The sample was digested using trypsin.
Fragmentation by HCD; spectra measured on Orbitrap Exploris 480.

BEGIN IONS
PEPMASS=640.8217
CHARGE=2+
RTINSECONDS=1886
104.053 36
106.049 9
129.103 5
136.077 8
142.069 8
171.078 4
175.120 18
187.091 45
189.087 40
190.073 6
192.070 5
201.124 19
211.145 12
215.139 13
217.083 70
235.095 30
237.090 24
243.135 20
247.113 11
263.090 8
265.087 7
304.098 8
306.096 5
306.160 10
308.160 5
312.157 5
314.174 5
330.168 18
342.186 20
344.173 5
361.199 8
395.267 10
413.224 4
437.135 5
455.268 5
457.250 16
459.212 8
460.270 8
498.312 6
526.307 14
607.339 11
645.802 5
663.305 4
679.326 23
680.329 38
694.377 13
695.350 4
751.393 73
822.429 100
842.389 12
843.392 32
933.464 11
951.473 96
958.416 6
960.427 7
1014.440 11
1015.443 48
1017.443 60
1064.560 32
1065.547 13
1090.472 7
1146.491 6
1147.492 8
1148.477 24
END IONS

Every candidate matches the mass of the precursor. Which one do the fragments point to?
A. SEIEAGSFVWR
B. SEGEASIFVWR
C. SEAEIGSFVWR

SEIEAGSFVWR, candidate A.

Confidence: very high
Peak labels: 175.12 is y1, 189.09 is a2, 215.14 is int. EI-CO, 217.08 is b2, 243.14 is int. EI, 312.16 is b3-H2O, 314.17 is int. IEA, 330.17 is b3, 344.17 is y2-NH3, 361.20 is y2, 459.21 is b4, 460.27 is y3, 607.34 is y4, 694.38 is y5, 751.39 is y6, 822.43 is y7, 933.46 is y8-H2O, 951.47 is y8, 1064.56 is y9